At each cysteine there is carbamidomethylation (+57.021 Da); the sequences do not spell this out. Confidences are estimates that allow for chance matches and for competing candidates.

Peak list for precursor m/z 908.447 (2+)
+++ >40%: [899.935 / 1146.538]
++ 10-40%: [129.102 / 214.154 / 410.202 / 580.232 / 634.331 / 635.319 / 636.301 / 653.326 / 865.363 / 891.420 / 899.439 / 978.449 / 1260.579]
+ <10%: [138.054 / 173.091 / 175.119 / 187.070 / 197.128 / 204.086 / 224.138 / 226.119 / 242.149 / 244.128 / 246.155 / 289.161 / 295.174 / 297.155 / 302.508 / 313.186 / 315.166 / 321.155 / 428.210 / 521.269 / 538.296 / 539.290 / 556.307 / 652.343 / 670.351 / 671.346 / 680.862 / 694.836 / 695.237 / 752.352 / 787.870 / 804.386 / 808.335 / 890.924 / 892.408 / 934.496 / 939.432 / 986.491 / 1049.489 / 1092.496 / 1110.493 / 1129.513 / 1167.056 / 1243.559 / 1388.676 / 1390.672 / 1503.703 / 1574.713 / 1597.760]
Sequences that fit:
- QLADKNPALGIDCMNR (0.99)
Mods: only the fixed ones; Explained intensity: 73%; Bond coverage: 12 of 15; From protein: T-complex protein 1 subunit epsilon (100115898, A0A7M7G6V9); Species: Nasonia vitripennis; Observed mass: 1814.879 Da; Residues whose order the peaks leave open: Q1-L2, I11-D12, C13-M14
Ions assigned:
m/z 175.119: y1
m/z 187.070: AD internal
m/z 214.154: a2
m/z 224.138: b2-H2O
m/z 242.149: b2
m/z 244.128: DK internal
m/z 289.161: y2
m/z 295.174: b3-H2O
m/z 313.186: b3
m/z 315.166: ADK internal
m/z 410.202: b4-H2O
m/z 428.210: b4
m/z 538.296: b5-H2O
m/z 556.307: b5
m/z 580.232: y4
m/z 652.343: b6-H2O
m/z 653.326: b6-NH3
m/z 670.351: b6
m/z 694.836: y12²⁺
m/z 752.352: y13²⁺
m/z 787.870: y14²⁺
m/z 808.335: y6
m/z 865.363: y7
m/z 899.439: precursor-H2O²⁺
m/z 899.935: precursor-NH3²⁺
m/z 934.496: b9-NH3
m/z 978.449: y8
m/z 1049.489: y9
m/z 1129.513: y10-NH3
m/z 1146.538: y10
m/z 1243.559: y11-NH3
m/z 1260.579: y11
m/z 1388.676: y12
m/z 1503.703: y13

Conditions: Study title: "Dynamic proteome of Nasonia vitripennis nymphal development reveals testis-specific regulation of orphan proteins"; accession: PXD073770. Source organism: Nasonia vitripennis. Proteolytic enzyme: trypsin. The peptides were measured on Q Exactive HF.